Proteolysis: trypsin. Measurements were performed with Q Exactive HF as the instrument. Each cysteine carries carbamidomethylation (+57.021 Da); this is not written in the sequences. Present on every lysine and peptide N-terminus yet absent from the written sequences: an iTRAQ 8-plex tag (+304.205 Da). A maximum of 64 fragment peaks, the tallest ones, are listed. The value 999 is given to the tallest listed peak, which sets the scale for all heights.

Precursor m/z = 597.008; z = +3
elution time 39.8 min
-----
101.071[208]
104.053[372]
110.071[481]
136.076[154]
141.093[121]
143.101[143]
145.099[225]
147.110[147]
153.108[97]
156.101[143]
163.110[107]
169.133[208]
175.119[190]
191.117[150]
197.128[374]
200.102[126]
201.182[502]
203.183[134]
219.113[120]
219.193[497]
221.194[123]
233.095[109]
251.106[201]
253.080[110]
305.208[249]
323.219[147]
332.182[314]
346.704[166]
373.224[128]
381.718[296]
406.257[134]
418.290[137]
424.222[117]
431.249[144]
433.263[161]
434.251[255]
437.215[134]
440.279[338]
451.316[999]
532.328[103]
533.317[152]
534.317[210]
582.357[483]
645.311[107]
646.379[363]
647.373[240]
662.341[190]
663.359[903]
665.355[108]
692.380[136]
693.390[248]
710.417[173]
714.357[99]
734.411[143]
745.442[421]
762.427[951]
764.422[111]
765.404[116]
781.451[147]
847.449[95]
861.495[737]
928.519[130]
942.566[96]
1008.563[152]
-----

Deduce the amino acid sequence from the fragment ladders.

Precursor neutral mass is 1788.002 Da (m/z 597.008, charge state 3+).

Reading from the C-terminal end, the y series starts at water plus a proton (19.018):
y1 451.316: +432.298 = K(+304.21)
y2 582.357: +131.041 = M
y3 710.417: +128.060 = Q
y4 781.451: +71.034 = A
y5 928.519: +147.068 = F
MH+ exceeds the last y ion by 860.49, corresponding to a stretch that the mass alone does not identify

Take a proton (1.007) as the start and read the b series from the N-terminus:
b1 406.257: +405.250 = T with the terminal +304.21
b2 534.317: +128.060 = Q
b3 663.359: +129.042 = E
b4 762.427: +99.068 = V
b5 861.495: +99.068 = V
b6 1008.563: +147.068 = F

The matched sequence, TQEVVFAQMK, has a theoretical mass of 1788.007 Da.

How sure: 99%
Labelled peaks: 101.071 [imm Q] | 104.053 [imm M] | 406.257 [b1] | 451.316 [y1] | 534.317 [b2] | 582.357 [y2] | 663.359 [b3] | 692.380 [y9++] | 693.390 [y3-NH3] | 710.417 [y3] | 762.427 [b4] | 764.422 [y4-NH3] | 781.451 [y4] | 861.495 [b5] | 928.519 [y5] | 1008.563 [b6]